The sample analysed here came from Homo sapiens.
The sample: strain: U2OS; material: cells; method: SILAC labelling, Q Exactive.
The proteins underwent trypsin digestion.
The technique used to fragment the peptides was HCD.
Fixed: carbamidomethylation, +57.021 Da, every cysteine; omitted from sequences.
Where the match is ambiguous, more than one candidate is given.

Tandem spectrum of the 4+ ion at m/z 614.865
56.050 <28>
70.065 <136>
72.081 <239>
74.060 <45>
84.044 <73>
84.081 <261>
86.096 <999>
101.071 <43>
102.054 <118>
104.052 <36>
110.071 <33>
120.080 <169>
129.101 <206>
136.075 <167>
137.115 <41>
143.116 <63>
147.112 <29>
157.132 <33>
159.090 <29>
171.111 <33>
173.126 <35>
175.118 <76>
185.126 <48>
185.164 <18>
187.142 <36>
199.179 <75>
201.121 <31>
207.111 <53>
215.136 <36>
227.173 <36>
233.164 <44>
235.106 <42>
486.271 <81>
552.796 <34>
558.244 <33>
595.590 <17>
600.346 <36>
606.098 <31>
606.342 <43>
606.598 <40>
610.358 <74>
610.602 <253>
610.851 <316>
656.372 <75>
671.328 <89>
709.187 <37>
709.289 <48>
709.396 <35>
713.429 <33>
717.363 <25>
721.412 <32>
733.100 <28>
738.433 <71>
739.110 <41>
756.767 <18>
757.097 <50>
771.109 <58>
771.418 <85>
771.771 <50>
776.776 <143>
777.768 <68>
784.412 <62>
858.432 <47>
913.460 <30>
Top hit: KDNVIRLWEYLLELLRARR, probability 60%
Fragment ions: 175.118 -> y1, 738.433 -> y17+++, 776.776 -> y18+++, 709.396 -> b17+++, 610.358 -> precursor-H2O++++, 610.602 -> precursor-NH3++++, 72.081 -> immonium V, 84.044 -> immonium E-H2O, 84.081 -> immonium K-NH3, 86.096 -> immonium L/I, 102.054 -> immonium E, 136.075 -> immonium Y, 159.090 -> immonium W, 610.851 -> precursor-NH3++++ isotope